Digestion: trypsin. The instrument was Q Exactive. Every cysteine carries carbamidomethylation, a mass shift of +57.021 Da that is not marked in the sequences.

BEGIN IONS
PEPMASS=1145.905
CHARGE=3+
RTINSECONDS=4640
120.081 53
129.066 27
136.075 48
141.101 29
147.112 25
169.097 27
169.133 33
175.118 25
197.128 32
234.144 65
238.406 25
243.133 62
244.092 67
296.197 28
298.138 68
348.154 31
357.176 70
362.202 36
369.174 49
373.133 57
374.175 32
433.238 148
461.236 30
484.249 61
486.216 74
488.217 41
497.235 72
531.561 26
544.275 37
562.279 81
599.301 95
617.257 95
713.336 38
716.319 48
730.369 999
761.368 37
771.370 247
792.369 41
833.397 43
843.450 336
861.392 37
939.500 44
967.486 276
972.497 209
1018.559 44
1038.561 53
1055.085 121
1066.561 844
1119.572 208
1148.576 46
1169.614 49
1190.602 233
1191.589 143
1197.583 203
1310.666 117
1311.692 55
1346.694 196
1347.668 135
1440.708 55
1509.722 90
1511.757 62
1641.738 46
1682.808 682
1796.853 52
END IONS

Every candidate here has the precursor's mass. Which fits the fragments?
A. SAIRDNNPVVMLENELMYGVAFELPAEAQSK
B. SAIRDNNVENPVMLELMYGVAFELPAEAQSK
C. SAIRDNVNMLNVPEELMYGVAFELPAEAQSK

Pick A, SAIRDNNPVVMLENELMYGVAFELPAEAQSK. For the b and y ions, the match counts are 19 for A, 14 for B and 12 for C.

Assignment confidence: 99%
Explained peaks:
147.112  y1
234.144  y2
362.202  y3
433.238  y4
562.279  y5
730.369  y7
843.450  y8
972.497  y9
1119.572  y10
1190.602  y11
1346.694  y13
771.370  b7
967.486  b9
484.249  b9++
1066.561  b10
1197.583  b11
599.301  b11++
1310.666  b12
1682.808  b15
544.275  y5-H2O
713.336  y7-NH3
357.176  y7-NH3++
833.397  b15-NH3++
939.500  a9
1038.561  a10
141.101  int. PA-CO
169.097  int. PA
169.133  int. PV-CO
197.128  int. PV
243.133  int. LE
244.092  int. EN
296.197  int. PVV
298.138  int. PAE
348.154  int. AFE
369.174  int. PAEA
373.133  int. ENE
374.175  int. MLE
461.236  int. AFEL
486.216  int. LENE
488.217  int. MLEN
497.235  int. PAEAQ
120.081  immonium F
136.075  immonium Y